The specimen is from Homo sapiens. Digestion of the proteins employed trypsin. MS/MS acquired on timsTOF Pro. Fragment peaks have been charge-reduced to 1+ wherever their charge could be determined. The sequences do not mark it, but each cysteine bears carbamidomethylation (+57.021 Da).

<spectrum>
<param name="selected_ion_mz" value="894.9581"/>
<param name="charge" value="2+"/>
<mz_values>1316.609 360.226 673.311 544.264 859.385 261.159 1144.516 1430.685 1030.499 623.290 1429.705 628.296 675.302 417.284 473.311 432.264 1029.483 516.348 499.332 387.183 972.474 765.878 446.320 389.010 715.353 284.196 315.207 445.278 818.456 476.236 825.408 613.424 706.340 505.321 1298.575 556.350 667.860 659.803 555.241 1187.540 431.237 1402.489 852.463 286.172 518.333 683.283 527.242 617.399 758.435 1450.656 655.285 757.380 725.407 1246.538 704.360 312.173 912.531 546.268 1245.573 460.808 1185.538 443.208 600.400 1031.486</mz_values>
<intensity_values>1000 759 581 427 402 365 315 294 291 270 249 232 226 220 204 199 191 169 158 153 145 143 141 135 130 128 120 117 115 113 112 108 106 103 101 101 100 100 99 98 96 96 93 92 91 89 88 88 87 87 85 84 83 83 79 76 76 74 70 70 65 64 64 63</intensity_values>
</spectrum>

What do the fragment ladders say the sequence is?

The precursor appears at m/z 894.9581 with charge 2+; its neutral mass is 1787.902 Da.

Reading from the C-terminal end, the y series starts at water plus a proton (19.018):
y2 312.173: +293.155 = a gap that fits H + R (order open)
y4 544.264: +232.091 = a gap that fits M + T (order open)
y5 673.311: +129.047 = E
y6 859.385: +186.074 = W
y7 972.474: +113.089 = L/I
y8 1029.483: +57.009 = G
y9 1144.516: +115.033 = D
y10 1245.573: +101.057 = T
y11 1316.609: +71.036 = A
y12 1429.705: +113.096 = L/I
Beyond the last y ion, up to the whole peptide (MH+): 359.20 = residues not identified by this step

b series, N-terminal residue first, counted from a proton (1.007):
b2 261.159: +260.152 = a gap that fits F + L/I (order open)
b3 360.226: +99.067 = V
b4 473.311: +113.085 = L/I

Together the steps give [260.152 Da]VLATDGLWE[232.091 Da][293.155 Da], with each open stretch written as its mass. Read L as L or I.

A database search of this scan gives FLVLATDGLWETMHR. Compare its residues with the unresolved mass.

FL accounts for the 260.152 gap (calc. 260.152).
TM accounts for the 232.091 gap (calc. 232.088).
HR accounts for the 293.155 gap (calc. 293.160).
The peptide's calculated mass is 1787.903 Da.

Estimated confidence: secure
Marked peaks: [(312.173, "y2"), (544.264, "y4"), (673.311, "y5"), (859.385, "y6"), (972.474, "y7"), (1029.483, "y8"), (1144.516, "y9"), (1245.573, "y10"), (623.290, "y10²⁺"), (1316.609, "y11"), (1429.705, "y12"), (715.353, "y12²⁺"), (261.159, "b2"), (360.226, "b3"), (473.311, "b4"), (527.242, "y4-NH3"), (1298.575, "y11-H2O"), (706.340, "y12-H2O²⁺"), (912.531, "b9-H2O"), (284.196, "internal VLA")]